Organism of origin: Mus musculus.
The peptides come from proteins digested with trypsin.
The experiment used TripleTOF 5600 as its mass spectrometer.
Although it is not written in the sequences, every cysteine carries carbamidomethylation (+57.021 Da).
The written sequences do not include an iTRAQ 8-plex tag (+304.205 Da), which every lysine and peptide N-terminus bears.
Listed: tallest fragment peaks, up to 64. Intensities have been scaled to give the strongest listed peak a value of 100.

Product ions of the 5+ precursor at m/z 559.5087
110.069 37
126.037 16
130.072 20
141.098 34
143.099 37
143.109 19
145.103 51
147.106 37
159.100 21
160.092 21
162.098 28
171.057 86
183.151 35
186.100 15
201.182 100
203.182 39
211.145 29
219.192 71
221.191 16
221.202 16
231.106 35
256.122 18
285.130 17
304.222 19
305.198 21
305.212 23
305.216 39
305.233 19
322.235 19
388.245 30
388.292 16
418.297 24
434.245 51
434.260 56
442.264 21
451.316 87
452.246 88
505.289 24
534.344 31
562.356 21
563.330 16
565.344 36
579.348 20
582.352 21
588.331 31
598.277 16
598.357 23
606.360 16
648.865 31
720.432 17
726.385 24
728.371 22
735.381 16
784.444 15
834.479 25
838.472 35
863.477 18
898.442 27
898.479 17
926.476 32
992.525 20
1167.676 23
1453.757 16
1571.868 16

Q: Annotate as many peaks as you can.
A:
* 305.21 = cleaved tag
* 434.26 = b1
* 451.32 = y1
* 505.29 = b2
* 588.33 = b3-H2O
* 598.36 = y2
* 648.87 = b6++
* 720.43 = y3-CH4SO
* 735.38 = b4
* 784.44 = y3
* 834.48 = y4-CH4SO
* 898.48 = y4
* 1167.68 = b5

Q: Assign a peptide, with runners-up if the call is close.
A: EATEKEFEPLLNWM[Oxidation]K (confidence 98%)